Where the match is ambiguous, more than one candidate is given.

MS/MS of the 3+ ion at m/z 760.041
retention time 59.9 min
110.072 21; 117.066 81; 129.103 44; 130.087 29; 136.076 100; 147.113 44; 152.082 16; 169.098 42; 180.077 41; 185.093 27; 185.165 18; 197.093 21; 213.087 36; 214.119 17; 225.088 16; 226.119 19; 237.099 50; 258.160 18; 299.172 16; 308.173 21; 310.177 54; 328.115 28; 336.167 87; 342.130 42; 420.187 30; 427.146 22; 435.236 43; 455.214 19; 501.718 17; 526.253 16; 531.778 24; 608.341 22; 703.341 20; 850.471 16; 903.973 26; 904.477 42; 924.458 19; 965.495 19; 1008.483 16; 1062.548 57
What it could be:
1) [+57.0215]-SPDDPNRYITPDELANLYK [low]
2) SPD[+57.0215]DPNRYITPDELANLYK [very low]
3) SPDD[+57.0215]PNRYITPDELANLYK [very low]
Precursor neutral mass: 2277.101 Da
What each peak is (first sequence): 147.113: y1, 310.177: y2, 608.341: y5, 850.471: y7, 965.495: y8, 1062.548: y9, 531.778: y9²⁺, 903.973: y15²⁺, 420.187: b7²⁺, 501.718: b8²⁺, 129.103: y1-H2O, 130.087: y1-NH3, 117.066: a1, 214.119: a2, 185.093: internal PD-CO, 213.087: internal PD, 299.172: internal LAN, 328.115: internal PDD, 342.130: internal PDE, 455.214: internal PDEL, 526.253: internal PDELA, 136.076: immonium Y, 904.477: y15²⁺+i

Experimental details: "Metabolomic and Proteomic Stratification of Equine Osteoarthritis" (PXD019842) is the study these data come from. Derived from Equus caballus. Sample conditions: material: synovial fluid; extract: ProteoMiner depleted. The digest was prepared with trypsin. The instrument used was Q Exactive.